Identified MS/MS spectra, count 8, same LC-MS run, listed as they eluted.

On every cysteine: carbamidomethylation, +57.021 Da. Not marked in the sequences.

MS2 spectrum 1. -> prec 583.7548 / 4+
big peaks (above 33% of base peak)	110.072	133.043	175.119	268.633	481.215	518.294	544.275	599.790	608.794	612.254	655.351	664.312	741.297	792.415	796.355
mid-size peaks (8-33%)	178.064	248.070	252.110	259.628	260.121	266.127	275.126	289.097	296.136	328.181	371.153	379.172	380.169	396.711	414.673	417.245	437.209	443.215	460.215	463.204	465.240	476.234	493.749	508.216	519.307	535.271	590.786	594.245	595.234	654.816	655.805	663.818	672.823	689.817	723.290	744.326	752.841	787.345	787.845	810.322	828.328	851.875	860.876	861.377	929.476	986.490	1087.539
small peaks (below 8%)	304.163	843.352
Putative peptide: GGHQTMESCQETGHHHTLER (99%)
Modified residues: only the fixed ones
Protein: Desmocollin 2 (DSC2, A0A3Q1M6K2)
Location: 783-802
Taxon: Bos taurus
Peaks accounted for: 110.072 -> imm H | 133.043 -> imm C(cam) | 175.119 -> y1 | 248.070 -> int. SC | 252.110 -> b3 | 266.127 -> int. HQ | 275.126 -> int. HH | 289.097 -> int. CQ | 296.136 -> int. TGH | 304.163 -> y2 | 328.181 -> y5^2 | 371.153 -> b7^2 | 380.169 -> b4 | 396.711 -> y6^2 | 414.673 -> b8^2 | 417.245 -> y3 | 463.204 -> b5-H2O | 465.240 -> y7^2 | 481.215 -> b5 | 493.749 -> y8^2 | 518.294 -> y4 | 535.271 -> y9-H2O^2 | 544.275 -> y9^2 | 594.245 -> b6-H2O | 595.234 -> b6-NH3 | 599.790 -> y10-H2O^2 | 608.794 -> y10^2 | 612.254 -> b6 | 655.351 -> y5 | 663.818 -> y11-H2O^2 | 664.312 -> y11-NH3^2 | 672.823 -> y11^2 | 723.290 -> b7-H2O | 741.297 -> b7 | 744.326 -> y12-NH3^2 | 752.841 -> y12^2 | 787.345 -> y13-H2O^2 | 787.845 -> y13-NH3^2 | 792.415 -> y6 | 796.355 -> y13^2 | 810.322 -> b8-H2O | 828.328 -> b8 | 851.875 -> y14-H2O^2 | 860.876 -> y14^2 | 861.377 -> y14^2 iso1 | 929.476 -> y7 | 986.490 -> y8 | 1087.539 -> y9

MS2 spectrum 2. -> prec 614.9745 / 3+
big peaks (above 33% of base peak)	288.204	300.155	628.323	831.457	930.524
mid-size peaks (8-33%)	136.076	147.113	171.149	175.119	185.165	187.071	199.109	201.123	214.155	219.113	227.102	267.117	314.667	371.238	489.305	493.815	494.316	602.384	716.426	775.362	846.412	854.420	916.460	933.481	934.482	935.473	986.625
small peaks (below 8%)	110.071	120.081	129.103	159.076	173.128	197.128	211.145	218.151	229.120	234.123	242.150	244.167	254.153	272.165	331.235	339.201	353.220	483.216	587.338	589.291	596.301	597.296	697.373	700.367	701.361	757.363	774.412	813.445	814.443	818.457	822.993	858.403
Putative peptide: IPEQGYSTLPEPCPVR (90%)
Modified residues: only the fixed ones
Protein: Uncharacterized protein (LOC783113, A0A3Q1LK53)
Location: 54-69
Taxon: Bos taurus
Peaks accounted for: 136.076 -> imm Y | 175.119 -> y1 | 211.145 -> b2 | 314.667 -> y5^2 | 371.238 -> y3 | 628.323 -> y5 | 757.363 -> y6 | 775.362 -> b7 | 854.420 -> y7 | 858.403 -> b8-H2O

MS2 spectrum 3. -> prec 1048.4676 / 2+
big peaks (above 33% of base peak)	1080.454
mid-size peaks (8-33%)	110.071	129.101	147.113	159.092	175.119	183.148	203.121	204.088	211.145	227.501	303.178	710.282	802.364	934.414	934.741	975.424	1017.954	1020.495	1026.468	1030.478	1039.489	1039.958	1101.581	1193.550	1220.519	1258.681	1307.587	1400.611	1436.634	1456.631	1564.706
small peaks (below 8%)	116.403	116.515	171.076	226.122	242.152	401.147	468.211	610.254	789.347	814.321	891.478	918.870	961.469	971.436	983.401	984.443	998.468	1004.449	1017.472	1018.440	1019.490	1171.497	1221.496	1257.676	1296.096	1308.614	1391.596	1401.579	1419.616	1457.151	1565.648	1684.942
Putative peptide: EAMSLQENLPCISCSSNR (90%)
Modified residues: only the fixed ones
Protein: Plexin-B2 (PLXNB2, G3X755)
Location: 716-733
Taxon: Bos taurus
Peaks accounted for: 175.119 -> y1 | 401.147 -> b4-H2O | 710.282 -> y6 | 789.347 -> b7 | 975.424 -> y17-NH3^2 | 983.401 -> y8 | 998.468 -> b9-H2O | 1039.958 -> prec-NH3^2 | 1080.454 -> y9 | 1193.550 -> y10 | 1307.587 -> y11 | 1419.616 -> y12-NH3 | 1436.634 -> y12 | 1456.631 -> b13-NH3 | 1564.706 -> y13

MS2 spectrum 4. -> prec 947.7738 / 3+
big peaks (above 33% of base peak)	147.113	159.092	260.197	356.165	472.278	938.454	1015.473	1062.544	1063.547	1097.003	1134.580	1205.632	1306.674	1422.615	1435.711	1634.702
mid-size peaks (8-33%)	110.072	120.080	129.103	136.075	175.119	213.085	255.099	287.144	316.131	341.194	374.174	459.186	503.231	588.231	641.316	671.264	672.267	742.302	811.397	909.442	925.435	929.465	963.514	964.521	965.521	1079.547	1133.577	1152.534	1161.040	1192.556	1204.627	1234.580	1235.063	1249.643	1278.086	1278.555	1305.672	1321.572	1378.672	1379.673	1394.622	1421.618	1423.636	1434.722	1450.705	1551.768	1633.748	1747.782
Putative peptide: (ac)-MLSFQYPDVYRDETAVQDYHGHK (90%)
Modified residues: acetylation on the N-terminus
Protein: Prolyl endopeptidase (PREP, Q9XTA2)
Location: 1-23
Taxon: Bos taurus
Peaks accounted for: 110.072 -> imm H | 120.080 -> imm F | 129.103 -> y1-H2O | 136.075 -> imm Y | 147.113 -> y1 | 287.144 -> b2 | 341.194 -> y3 | 356.165 -> b3-H2O | 374.174 -> b3 | 503.231 -> b4-H2O | 641.316 -> y5 | 909.442 -> y15^2 | 1015.473 -> y17^2 | 1097.003 -> y18^2 | 1152.534 -> y19-NH3^2 | 1161.040 -> y19^2 | 1234.580 -> y20^2 | 1278.086 -> y21^2

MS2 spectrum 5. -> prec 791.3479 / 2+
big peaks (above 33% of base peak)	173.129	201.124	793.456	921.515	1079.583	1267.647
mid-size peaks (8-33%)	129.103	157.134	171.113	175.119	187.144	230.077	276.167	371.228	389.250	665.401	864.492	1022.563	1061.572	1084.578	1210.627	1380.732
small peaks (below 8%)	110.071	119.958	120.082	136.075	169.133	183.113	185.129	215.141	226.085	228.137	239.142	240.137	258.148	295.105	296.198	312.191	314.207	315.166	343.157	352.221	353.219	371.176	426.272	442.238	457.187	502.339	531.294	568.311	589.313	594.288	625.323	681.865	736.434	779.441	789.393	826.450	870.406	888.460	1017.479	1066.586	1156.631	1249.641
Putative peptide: ENSAYFEFFNDAK (90%)
Modified residues: none
Protein: Dystonin (DST, A0AAA9SCC2)
Location: 899-911
Taxon: Bos taurus
Peaks accounted for: 120.082 -> imm F | 129.103 -> y1-H2O | 136.075 -> imm Y | 201.124 -> y2-NH3 | 226.085 -> b2-H2O | 315.166 -> y3-H2O | 371.176 -> y6^2 | 594.288 -> y5 | 870.406 -> y7 | 1017.479 -> y8
Apparently also in the isolation window: AISNNEADAVTLDGGLVYEAGLKPNNLKPVVAEFHGTK [z=5] - 185.129 -> b2 | 442.238 -> y4 | 589.313 -> y5 | 789.393 -> y7 | 888.460 -> y8 | 1084.578 -> y10

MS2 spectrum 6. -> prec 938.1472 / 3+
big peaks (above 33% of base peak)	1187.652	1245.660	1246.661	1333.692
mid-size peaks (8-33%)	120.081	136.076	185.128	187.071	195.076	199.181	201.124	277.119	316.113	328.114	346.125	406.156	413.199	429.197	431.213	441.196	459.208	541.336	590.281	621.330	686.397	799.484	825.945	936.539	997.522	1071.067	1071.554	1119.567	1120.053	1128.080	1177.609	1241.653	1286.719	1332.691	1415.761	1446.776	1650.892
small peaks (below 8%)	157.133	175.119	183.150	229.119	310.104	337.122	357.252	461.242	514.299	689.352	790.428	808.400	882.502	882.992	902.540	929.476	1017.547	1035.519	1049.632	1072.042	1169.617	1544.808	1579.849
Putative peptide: ETDLVNFDDIASSENLLHLTANRPK (99%)
Modified residues: none
Protein: CD2 associated protein (CD2AP, A0A3Q1ME19)
Location: 602-626
Taxon: Bos taurus
Peaks accounted for: 120.081 -> imm F | 328.114 -> b3-H2O | 346.125 -> b3 | 431.213 -> a4 | 441.196 -> b4-H2O | 459.208 -> b4 | 514.299 -> y4 | 686.397 -> y6 | 790.428 -> y14^2 | 799.484 -> y7 | 825.945 -> y15^2 | 882.502 -> y16^2 | 936.539 -> y8 | 997.522 -> y18^2 | 1049.632 -> y9 | 1071.067 -> y19^2 | 1119.567 -> y20-NH3^2 | 1128.080 -> y20^2 | 1177.609 -> y21^2 | 1333.692 -> y24-NH3^2 | 1579.849 -> y14 | 1650.892 -> y15
Apparently also in the isolation window: GEELLSPLNLEQAAYAR [z=2] - 175.119 -> y1 | 187.071 -> b2 | 316.113 -> b3 | 429.197 -> b4 | 808.400 -> y7 | 1035.519 -> y9 | 1245.660 -> y11 | 1332.691 -> y12

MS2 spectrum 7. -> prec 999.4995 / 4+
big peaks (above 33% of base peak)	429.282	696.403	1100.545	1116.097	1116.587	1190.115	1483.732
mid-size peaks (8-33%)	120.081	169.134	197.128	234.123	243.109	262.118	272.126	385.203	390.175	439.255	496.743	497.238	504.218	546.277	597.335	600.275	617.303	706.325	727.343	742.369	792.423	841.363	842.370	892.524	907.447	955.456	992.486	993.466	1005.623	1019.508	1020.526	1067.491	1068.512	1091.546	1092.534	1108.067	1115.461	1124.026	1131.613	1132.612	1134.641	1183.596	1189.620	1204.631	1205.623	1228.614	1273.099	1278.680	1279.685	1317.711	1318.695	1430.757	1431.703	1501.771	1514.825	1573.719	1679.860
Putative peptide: KNPSGLVPVLETSQGQLICESAITCEYLDEAYPGKK (90%)
Modified residues: only the fixed ones
Peaks accounted for: 429.282 -> y4 | 439.255 -> int. PVLE | 597.335 -> b6 | 696.403 -> b7 | 792.423 -> y7 | 892.524 -> b9 | 907.447 -> y8 | 1020.526 -> y9 | 1124.026 -> y19^2 | 1134.641 -> b11 | 1183.596 -> y10 | 1273.099 -> y22^2 | 1573.719 -> y13
Apparently also in the isolation window: NFQNIFPPSATLHLSNIPPSISEDDLK [z=3] - 262.118 -> b2 | 390.175 -> b3 | 504.218 -> b4 | 617.303 -> b5 | 706.325 -> y6 | 1100.545 -> y10

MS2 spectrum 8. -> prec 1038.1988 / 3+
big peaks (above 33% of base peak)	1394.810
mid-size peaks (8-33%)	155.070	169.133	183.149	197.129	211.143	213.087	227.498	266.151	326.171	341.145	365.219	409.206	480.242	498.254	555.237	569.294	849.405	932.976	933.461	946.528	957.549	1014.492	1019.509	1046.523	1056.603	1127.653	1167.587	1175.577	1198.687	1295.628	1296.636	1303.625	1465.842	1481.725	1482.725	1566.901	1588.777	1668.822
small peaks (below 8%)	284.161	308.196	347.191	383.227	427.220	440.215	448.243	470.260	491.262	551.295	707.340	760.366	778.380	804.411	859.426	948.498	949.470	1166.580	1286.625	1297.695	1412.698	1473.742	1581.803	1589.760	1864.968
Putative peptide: GEELSMLVLLPNEVDGLQELEDQLTAEK (90%)
Modified residues: none
Peaks accounted for: 347.191 -> y3 | 448.243 -> y4 | 760.366 -> b7 | 804.411 -> y7 | 859.426 -> b8 | 933.461 -> y8 | 1014.492 -> y18^2 | 1046.523 -> y9 | 1175.577 -> y10 | 1286.625 -> y11-NH3 | 1303.625 -> y11 | 1473.742 -> y13 | 1588.777 -> y14

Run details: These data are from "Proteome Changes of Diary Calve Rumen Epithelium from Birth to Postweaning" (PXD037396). This one is from Bos taurus. The study follows how the rumen epithelium of dairy calves changes in protein make-up from birth to after weaning. Male Holstein calves were sampled at day 0, 30, 60 and 90 of age, five per age. Their rumen epithelium was profiled by label-free shotgun proteomics. Sample conditions: strain: Holstein; material: rumen epithelium. Protease for the digest: trypsin. The instrument in this experiment was Q Exactive HF; ions were fragmented by HCD.